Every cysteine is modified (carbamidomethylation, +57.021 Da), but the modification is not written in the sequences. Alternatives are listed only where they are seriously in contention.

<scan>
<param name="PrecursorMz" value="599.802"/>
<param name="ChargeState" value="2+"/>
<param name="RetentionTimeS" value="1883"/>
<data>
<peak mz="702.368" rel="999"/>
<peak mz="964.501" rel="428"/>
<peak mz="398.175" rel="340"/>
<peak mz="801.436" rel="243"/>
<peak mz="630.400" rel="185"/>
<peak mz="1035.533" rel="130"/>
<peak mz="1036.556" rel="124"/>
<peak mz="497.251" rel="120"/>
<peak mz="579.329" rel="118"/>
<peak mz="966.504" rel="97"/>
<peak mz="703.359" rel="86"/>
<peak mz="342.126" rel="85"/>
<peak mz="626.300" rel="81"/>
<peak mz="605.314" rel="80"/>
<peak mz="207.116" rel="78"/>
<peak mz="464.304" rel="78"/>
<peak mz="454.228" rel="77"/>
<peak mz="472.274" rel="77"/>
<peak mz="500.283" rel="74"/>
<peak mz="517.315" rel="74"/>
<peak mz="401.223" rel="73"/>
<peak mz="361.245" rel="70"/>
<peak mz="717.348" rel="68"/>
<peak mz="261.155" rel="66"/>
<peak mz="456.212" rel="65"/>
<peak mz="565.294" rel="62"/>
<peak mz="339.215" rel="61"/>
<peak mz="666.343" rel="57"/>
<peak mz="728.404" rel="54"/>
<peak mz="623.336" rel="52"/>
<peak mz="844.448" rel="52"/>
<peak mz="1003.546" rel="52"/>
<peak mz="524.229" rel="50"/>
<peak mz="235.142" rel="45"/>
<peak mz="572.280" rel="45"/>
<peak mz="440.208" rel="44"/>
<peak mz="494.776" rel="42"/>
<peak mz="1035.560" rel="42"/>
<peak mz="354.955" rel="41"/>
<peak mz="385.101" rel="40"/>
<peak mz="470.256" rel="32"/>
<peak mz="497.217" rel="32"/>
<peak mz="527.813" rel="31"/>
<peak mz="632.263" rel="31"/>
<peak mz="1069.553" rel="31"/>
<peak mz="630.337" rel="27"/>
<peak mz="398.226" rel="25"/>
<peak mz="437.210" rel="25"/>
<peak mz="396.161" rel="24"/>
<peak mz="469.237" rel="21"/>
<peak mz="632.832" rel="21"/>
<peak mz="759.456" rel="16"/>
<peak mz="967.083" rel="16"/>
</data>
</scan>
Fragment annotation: a2 = 207.116 | y3 = 361.245 | b3 = 398.175 | y7++ = 401.223 | y4-H2O = 472.274 | y5 = 605.314 | y6 = 702.368 | y7 = 801.436 | y8 = 964.501 | y9 = 1035.533
Hits: {"YAYVPDELTK": "secure"}
Chemical formula: C56H83N11O18 | Protein's organism: Caulobacter vibrioides

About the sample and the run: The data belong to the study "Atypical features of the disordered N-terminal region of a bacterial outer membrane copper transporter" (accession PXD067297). The biological source of the sample is Caulobacter vibrioides NA1000. Experimental condition: strain: NA1000; medium: PYE. enzyme=trypsin. Acquisition instrument: timsTOF Pro.